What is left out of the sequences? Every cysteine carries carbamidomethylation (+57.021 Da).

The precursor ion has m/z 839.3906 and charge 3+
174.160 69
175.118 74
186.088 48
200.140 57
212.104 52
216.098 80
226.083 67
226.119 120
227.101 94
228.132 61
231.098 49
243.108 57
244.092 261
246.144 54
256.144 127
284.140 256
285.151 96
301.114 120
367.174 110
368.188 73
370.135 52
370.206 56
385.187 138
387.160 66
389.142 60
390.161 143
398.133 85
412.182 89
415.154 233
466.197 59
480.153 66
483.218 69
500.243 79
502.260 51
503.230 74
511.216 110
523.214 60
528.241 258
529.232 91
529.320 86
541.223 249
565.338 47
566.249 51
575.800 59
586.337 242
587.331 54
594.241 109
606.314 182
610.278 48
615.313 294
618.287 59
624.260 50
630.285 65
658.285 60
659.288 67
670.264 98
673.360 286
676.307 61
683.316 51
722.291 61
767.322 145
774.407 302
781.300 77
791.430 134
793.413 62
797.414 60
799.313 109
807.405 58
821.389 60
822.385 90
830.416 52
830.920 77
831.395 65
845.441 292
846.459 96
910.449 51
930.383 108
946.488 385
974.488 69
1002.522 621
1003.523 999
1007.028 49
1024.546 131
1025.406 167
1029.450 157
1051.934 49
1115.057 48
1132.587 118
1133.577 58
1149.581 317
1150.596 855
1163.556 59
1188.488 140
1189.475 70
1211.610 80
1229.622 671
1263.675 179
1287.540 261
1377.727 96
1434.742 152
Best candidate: EEPQGEEPEYVPWTATSGPSGIR (99%)
Modifications: none | Elemental formula: C110H162N28O40 | Monoisotopic mass: 2515.1503 Da | Precursor error: -0.1 ppm | Cleavages seen: 13 of 22 | Precursor neutral mass: 2515.150 Da
Annotated peaks: 1229.622: y12; 946.488: y10; 774.407: y8; 615.313: y12++; 845.441: y9; 673.360: y7; 1287.540: b11; 541.223: b5; 586.337: y6; 606.314: y12-H2O++; 1025.406: b9; 1188.488: b10; 385.187: PWT internal; 1132.587: y11; 367.174: PWT-H2O internal; 799.313: b7; 670.264: b6; 285.151: y6-NH3++; 412.182: EPQG internal; 1211.610: y12-H2O; 781.300: b7-H2O; 175.118: y1; 523.214: b5-H2O; 466.197: b4-H2O; 231.098: a2
Apparently also in the isolation window: NEGNIFPNPEATFVK, 2+, precursor 838.91. Ions: 244.092: b2; 301.114: b3; 415.154: b4; 528.241: b5; 791.430: y7; 1002.522: y9

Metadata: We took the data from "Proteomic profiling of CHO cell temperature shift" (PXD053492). The analysed material came from Cricetulus griseus. Sample details: strain: CHO-K1 (monoclonal antibody producing); material: cells; medium: SFM-II; treatment: temperature shift to 31 °C. Cleaved with trypsin. Spectra were recorded on Orbitrap Eclipse using HCD fragmentation.